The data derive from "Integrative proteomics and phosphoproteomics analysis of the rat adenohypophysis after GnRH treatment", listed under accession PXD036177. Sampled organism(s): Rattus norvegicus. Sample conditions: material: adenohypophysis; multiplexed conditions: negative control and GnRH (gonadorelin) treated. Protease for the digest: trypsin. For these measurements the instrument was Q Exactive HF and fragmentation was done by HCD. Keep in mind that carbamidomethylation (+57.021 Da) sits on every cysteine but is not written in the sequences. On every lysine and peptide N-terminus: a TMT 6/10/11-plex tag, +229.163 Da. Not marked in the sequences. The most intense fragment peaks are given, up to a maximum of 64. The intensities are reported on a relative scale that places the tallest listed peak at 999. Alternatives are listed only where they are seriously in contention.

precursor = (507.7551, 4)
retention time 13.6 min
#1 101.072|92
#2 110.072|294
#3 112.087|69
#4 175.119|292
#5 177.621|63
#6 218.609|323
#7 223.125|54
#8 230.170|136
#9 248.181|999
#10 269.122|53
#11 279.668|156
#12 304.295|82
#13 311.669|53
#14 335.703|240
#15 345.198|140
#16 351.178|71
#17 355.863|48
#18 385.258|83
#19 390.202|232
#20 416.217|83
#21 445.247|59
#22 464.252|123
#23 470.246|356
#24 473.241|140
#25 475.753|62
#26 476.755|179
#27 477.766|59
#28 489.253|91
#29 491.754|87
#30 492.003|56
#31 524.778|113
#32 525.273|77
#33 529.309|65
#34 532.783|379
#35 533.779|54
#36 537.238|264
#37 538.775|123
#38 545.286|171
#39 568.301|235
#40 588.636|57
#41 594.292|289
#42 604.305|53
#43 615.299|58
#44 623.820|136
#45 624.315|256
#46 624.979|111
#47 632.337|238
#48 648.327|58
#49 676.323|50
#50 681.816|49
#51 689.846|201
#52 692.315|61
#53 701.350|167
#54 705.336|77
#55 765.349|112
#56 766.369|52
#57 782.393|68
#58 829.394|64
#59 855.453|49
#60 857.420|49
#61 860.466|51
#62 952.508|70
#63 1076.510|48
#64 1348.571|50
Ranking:
* CM[+15.9949]IDQAHQEERPIR, probability 0.99
Formula: C80[13C]4H139N26[15N]O27S2
Calculated monoisotopic mass: 2026.9880 Da
Precursor error: +1.6 ppm
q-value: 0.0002
Source protein: Eukaryotic translation initiation factor 3 subunit K (Eif3k, A0A8I6AIB7)
Species: Rattus norvegicus
What each peak is:
- y1, 175.119
- y3, 385.258
- y5++, 335.703
- y7++, 464.252
- y8++, 532.783
- y9++, 568.301
- y10++, 632.337
- y11++, 689.846
- b1, 390.202
- b2, 537.238
- b4, 765.349
- y10-NH3++, 623.820
- b2-CH4SO, 473.241
- b4-CH4SO, 701.350
- precursor-CH4SO++++, 491.754
- immonium Q, 101.072
- immonium H, 110.072
- immonium R-NH3, 112.087
- tag ion, 230.170
- precursor-CH4SO++++ M+1, 492.003